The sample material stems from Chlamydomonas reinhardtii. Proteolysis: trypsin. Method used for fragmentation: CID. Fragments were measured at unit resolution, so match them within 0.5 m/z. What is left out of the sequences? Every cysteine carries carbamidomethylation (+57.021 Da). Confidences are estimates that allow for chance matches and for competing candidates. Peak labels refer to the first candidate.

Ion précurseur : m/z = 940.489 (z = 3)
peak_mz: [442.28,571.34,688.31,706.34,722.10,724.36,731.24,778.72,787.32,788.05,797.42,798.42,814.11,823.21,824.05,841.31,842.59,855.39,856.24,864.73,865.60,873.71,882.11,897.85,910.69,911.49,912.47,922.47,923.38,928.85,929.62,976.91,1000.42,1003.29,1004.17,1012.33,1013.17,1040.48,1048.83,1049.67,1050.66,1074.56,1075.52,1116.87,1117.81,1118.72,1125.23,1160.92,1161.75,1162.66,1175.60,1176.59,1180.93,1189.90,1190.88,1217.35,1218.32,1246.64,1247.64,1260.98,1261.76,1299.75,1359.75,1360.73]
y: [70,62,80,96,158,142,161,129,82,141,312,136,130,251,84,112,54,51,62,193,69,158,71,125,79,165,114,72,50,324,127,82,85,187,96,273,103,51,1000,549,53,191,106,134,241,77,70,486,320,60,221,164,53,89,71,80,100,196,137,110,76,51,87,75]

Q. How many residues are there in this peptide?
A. The peptide is 25 residues long.

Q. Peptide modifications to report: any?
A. Nope.

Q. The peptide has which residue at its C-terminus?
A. Arginine, written R.

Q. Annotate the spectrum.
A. 442.28 [y4] | 571.34 [y5] | 706.34 [b7-18] | 722.10 [b13-18^2+] | 724.36 [b7] | 731.24 [b13^2+] | 797.42 [y7] | 798.42 [y7 isotope] | 814.11 [b15-18^2+] | 823.21 [b15^2+] | 864.73 [b16-18^2+] | 873.71 [b16^2+] | 911.49 [y8] | 912.47 [y8 isotope] | 1000.42 [y17^2+] | 1003.29 [b18-18^2+] | 1012.33 [b18^2+] | 1048.83 [y18^2+] | 1074.56 [y9] | 1075.52 [y9 isotope] | 1125.23 [b20^2+] | 1160.92 [y20^2+] | 1175.60 [y10] | 1176.59 [y10 isotope] | 1189.90 [b21^2+] | 1217.35 [y21^2+] | 1218.32 [b22^2+] | 1246.64 [y11] | 1247.64 [y11 isotope] | 1260.98 [y22^2+] | 1359.75 [y12] | 1360.73 [y12 isotope]

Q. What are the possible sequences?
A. EGISISHPCRPLLIATYNPEEGPLR (99%)

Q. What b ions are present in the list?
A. b7, b13, b15, b16, b18, b20, b21 and b22.